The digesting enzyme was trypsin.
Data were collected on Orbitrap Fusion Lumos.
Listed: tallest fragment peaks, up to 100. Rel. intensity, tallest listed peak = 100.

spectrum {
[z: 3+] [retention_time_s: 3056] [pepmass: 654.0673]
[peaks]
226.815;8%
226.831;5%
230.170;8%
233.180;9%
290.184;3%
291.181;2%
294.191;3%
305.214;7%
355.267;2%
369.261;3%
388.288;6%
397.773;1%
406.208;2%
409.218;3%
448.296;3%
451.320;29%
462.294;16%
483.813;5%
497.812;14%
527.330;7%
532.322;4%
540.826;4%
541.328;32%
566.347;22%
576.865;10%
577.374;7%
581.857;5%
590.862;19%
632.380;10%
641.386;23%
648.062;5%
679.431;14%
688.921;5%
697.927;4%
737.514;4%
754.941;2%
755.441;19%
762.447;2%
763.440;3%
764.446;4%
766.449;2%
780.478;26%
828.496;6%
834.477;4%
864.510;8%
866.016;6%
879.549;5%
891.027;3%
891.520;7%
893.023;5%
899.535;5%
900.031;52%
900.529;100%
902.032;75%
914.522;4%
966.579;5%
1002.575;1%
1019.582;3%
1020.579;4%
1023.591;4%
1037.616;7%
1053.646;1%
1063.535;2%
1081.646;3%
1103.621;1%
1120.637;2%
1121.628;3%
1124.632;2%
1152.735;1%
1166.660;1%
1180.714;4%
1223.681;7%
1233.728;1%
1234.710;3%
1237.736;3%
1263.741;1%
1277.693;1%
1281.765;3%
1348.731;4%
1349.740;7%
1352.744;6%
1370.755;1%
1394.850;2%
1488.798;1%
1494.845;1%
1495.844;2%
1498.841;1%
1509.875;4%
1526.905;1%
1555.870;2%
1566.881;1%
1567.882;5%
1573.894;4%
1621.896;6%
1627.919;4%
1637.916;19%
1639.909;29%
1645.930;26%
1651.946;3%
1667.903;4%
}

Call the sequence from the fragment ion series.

The precursor ion at m/z 654.0673 carries charge 3+, so its neutral mass is 1959.180 Da.

The y series goes from the C-terminus, and its starting value is water plus a proton (19.018):
y1 451.320: +432.302 = K(+304.21)
y2 566.347: +115.027 = D
y3 679.431: +113.084 = L/I
y4 780.478: +101.047 = T
y5 879.549: +99.071 = V
y6 966.579: +87.030 = S
y7 1037.616: +71.037 = A
y8 1166.660: +129.044 = E
y9 1223.681: +57.021 = G
Gap between the last y ion and the whole peptide (MH+): 736.51 = K(+304.21) with the terminal +304.21

b ladder as read from the N-terminus, with a proton (1.007) as the base:
b1 737.514: +736.507 = K(+304.21) with the terminal +304.21
b(n) 1081.646: +344.132 = a gap, left open
b(n) 1180.714: +99.068 = V
b(n) 1281.765: +101.051 = T
b(n) 1394.850: +113.085 = L/I
b(n) 1509.875: +115.025 = D
Mass difference, last b ion to MH+ minus H2O: 432.30 = K(+304.21)

The matching peptide is [TMTpro]-K[TMTpro]GEASVTIDK[TMTpro]; 1959.182 Da is its calculated mass. The ladders do not distinguish L from I.

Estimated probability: 99%
Labelled peaks:
| m/z | ion |
|---|---|
| 541.328 | b5^2+ |
| 451.320 | y1 |
| 780.478 | y4 |
| 641.386 | b7^2+ |
| 566.347 | y2 |
| 590.862 | b6^2+ |
| 755.441 | b9^2+ |
| 462.294 | b3^2+ |
| 497.812 | b4^2+ |
| 679.431 | y3 |
| 632.380 | b7-H2O^2+ |
| 1223.681 | y9 |
| 1037.616 | y7 |
| 305.214 | tag ion |
| 966.579 | y6 |
| 879.549 | y5 |
| 648.062 | precursor-H2O^3+ |
| 688.921 | b8-H2O^2+ |
| 581.857 | b6-H2O^2+ |
| 532.322 | b5-H2O^2+ |
| 697.927 | b8^2+ |
| 1020.579 | y7-NH3 |
| 737.514 | b1 |
| 1180.714 | b6 |
| 1509.875 | b9 |
| 1281.765 | b7 |
| 369.261 | b1^2+ |
| 1081.646 | b5 |
| 1394.850 | b8 |
| 1166.660 | y8 |
| 397.773 | b2^2+ |